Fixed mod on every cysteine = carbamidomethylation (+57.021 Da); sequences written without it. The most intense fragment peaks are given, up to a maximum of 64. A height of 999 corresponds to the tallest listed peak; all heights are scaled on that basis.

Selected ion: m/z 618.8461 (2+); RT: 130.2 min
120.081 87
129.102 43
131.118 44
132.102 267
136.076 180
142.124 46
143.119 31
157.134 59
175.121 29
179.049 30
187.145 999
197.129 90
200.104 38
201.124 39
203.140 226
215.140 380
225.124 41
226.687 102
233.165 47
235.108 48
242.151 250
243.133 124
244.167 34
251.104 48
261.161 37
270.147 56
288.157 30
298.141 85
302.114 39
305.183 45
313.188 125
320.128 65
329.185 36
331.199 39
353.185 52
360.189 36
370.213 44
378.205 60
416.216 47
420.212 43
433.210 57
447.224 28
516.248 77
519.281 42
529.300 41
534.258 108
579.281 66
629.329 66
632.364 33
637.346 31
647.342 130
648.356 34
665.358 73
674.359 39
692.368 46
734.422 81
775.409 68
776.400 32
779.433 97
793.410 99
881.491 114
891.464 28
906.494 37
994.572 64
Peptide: TIYSSLQLQAL
Match confidence: secure, 99%
Close rivals: none
Formula: C56H93N13O18
Calculated mass: 1235.6762 Da
Intensity explained: 62%
Bonds covered: 7 of 10
Specificity: one end was not made by the enzyme
Order not shown by the fragments: T1-I2, S4-L6
Fragment annotation:
132.102 y1
203.140 y2
331.199 y3
215.140 b2
378.205 b3
665.358 b6
793.410 b7
906.494 b8
313.188 y3-H2O
197.129 b2-H2O
360.189 b3-H2O
447.224 b4-H2O
534.258 b5-H2O
647.342 b6-H2O
775.409 b7-H2O
187.145 a2
200.104 int(QA)
201.124 int(SL)
242.151 int(LQ)
251.104 int(YS)
270.147 int(SSL-H2O)
288.157 int(SSL)
329.185 int(SLQ)
416.216 int(SSLQ)
136.076 immonium Y

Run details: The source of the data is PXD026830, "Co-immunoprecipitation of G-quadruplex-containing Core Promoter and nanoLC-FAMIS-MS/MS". The biological source of the sample is Homo sapiens. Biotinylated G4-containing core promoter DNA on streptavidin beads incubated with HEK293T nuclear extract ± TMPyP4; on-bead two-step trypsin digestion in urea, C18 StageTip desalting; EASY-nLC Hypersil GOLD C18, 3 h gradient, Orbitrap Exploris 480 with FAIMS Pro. Sample details: strain: HEK293T; material: nuclear extract; extract: pull-down with biotinylated G4-containing core promoter DNA; treatment: vehicle (DMSO). Peptides were generated by digestion with trypsin. Note that the data were acquired on Orbitrap Exploris 480 with HCD fragmentation.